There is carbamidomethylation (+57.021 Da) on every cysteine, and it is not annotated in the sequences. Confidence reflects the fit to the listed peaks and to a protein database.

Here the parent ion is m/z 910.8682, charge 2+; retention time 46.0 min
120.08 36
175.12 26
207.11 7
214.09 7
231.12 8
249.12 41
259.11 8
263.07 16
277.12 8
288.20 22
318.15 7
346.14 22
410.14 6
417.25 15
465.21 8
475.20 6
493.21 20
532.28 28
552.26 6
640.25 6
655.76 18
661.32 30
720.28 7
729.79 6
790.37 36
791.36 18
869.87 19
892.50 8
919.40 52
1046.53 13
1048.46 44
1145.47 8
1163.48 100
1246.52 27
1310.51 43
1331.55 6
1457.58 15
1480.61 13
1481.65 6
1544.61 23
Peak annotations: [(1163.48, "y9"), (919.40, "y7"), (1048.46, "y8"), (1310.51, "y10"), (249.12, "a2"), (120.08, "imm(F)"), (790.37, "y6"), (661.32, "y5"), (532.28, "y4"), (1246.52, "y10-64"), (175.12, "y1"), (1544.61, "y12"), (288.20, "y2"), (346.14, "b3-18"), (493.21, "b4-18"), (655.76, "y10^2"), (263.07, "int M[+15.9949]D"), (1457.58, "y11"), (417.25, "y3"), (1480.61, "y12-64"), (277.12, "b2"), (1145.47, "y9-18"), (259.11, "b2-18"), (720.28, "y11-18^2"), (640.25, "b5-18"), (410.14, "int FM[+15.9949]D")]
Best match: EFSFM[+15.9949]DEEEEDEIR, 0.99
Elemental formula: C76H109N17O33S | Precursor mass error: +6.8 ppm | Share of listed intensity explained: 84% | Protein: Cdc42 effector protein 4 (CDC42EP4, Q9H3Q1) | Location: 342-355 | Organism: Homo sapiens | Order taken from the database: E1-F2

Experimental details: Derived from Homo sapiens. The protease here was trypsin. Fragmentation was carried out by HCD.